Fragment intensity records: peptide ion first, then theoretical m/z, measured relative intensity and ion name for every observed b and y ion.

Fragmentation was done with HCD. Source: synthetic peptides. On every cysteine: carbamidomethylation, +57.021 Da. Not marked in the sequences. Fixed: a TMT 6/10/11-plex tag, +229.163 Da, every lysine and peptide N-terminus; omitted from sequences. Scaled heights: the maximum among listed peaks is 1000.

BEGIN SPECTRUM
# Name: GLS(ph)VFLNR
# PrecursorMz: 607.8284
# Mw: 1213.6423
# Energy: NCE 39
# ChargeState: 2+
* 926.495,"40" (b6)
* 813.411,"90" (b5)
* 666.343,"30" (b4)
* 648.383,"240" (y5)
* 549.314,"250" (y4)
* 402.246,"220" (y3)
* 400.276,"250" (b2)
* 289.162,"180" (y2)
* 287.192,"350" (b1)
* 175.119,"1000" (y1)
END SPECTRUM

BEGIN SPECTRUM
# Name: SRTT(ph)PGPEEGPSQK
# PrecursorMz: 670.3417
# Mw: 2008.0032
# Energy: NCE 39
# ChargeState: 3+
* 1254.653,"350" (y10)
* 1157.600,"110" (y9)
* 1100.578,"280" (y8)
* 1003.526,"120" (y7)
* 874.483,"360" (y6)
* 745.441,"1000" (y5)
* 688.419,"670" (y4)
* 632.792,"80" (b9^2+)
* 627.830,"440" (y10^2+)
* 591.366,"350" (y3)
* 579.304,"80" (y9^2+)
* 574.351,"70" (b3)
* 568.271,"40" (b8^2+)
* 550.793,"230" (y8^2+)
* 504.334,"310" (y2)
* 502.267,"60" (y7^2+)
* 473.303,"80" (b2)
* 455.223,"230" (b6^2+)
* 378.186,"180" (b4^2+)
* 376.276,"670" (y1)
* 373.224,"70" (y5^2+)
* 344.713,"200" (y4^2+)
* 317.202,"40" (b1)
* 287.679,"140" (b3^2+)
* 237.155,"140" (b2^2+)
END SPECTRUM

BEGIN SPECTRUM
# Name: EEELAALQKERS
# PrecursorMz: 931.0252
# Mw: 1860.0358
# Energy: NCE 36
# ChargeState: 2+
* 1599.899,"158" (b10)
* 1502.838,"614" (y11)
* 1373.795,"526" (y10)
* 1244.752,"684" (y9)
* 1131.668,"772" (y8)
* 1113.599,"193" (b8)
* 1060.631,"491" (y7)
* 989.594,"386" (y6)
* 985.540,"263" (b7)
* 878.504,"877" (b11^2+)
* 876.510,"228" (y5)
* 872.456,"526" (b6)
* 801.419,"754" (b5)
* 800.453,"193" (b10^2+)
* 751.922,"105" (y11^2+)
* 748.451,"175" (y4)
* 735.932,"123" (b9^2+)
* 730.382,"579" (b4)
* 687.401,"228" (y10^2+)
* 617.298,"1000" (b3)
* 488.255,"544" (b2)
* 359.213,"579" (b1)
* 262.151,"211" (y2)
END SPECTRUM

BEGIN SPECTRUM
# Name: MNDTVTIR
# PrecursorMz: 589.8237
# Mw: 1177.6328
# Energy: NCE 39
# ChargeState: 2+
* 891.444,"420" (b6)
* 818.437,"200" (y7)
* 790.397,"460" (b5)
* 704.394,"100" (y6)
* 691.328,"570" (b4)
* 590.281,"630" (b3)
* 589.367,"890" (y5)
* 475.254,"120" (b2)
* 389.251,"70" (y3)
* 361.211,"180" (b1)
* 288.203,"90" (y2)
* 175.119,"1000" (y1)
END SPECTRUM